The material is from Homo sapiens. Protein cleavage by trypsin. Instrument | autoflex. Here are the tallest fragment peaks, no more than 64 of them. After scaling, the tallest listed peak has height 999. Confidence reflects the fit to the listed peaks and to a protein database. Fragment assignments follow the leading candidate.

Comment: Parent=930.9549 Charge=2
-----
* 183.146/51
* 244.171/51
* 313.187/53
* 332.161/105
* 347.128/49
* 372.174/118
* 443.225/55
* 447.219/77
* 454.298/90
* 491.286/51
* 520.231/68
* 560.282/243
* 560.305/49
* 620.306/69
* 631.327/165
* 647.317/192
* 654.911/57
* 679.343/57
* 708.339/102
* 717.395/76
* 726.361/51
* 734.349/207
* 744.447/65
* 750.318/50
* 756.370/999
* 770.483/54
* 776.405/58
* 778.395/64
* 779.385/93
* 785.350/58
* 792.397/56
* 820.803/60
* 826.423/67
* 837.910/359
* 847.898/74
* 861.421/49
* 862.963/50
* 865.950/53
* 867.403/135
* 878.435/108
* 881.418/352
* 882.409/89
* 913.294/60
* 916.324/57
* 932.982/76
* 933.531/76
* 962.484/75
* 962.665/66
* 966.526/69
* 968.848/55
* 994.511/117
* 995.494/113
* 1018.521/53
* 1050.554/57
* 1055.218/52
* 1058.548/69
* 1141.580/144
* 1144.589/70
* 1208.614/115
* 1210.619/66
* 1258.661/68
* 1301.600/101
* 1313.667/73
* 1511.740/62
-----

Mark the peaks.
560.282,y5
647.317,y6 +S
734.349,y7 +S
881.418,y8 +F
994.511,y9 +I
1141.580,y10 +F
1511.740,y13 +PLC[Carbamidomethyl]
756.370,y13 2+
837.910,y14 2+ +Y
447.219,b4
560.305,b5 +L
867.403,b7 +C[Carbamidomethyl]F
1301.600,b11
332.161,b3-H2O
962.484,b8-H2O
631.327,int(PLC[Carbamidomethyl]FI)
778.395,int(PLC[Carbamidomethyl]FIF)

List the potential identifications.
VSYPLC[Carbamidomethyl]FIFSSPVGC[Carbamidomethyl]K
Estimated probability: 99%
Close rivals: none

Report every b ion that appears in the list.
b4, b5, b7 and b11.

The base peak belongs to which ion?
The peak at m/z 756.370 belongs to y13 2+, i.e. the last 13 residues (PLCFIFSSPVGCK), charge 2+.

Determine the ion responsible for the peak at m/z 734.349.
The peak at m/z 734.349 is assigned to y7, which represents the last 7 residues (SSPVGCK), charge 1+.

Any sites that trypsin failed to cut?
Missed sites: 0.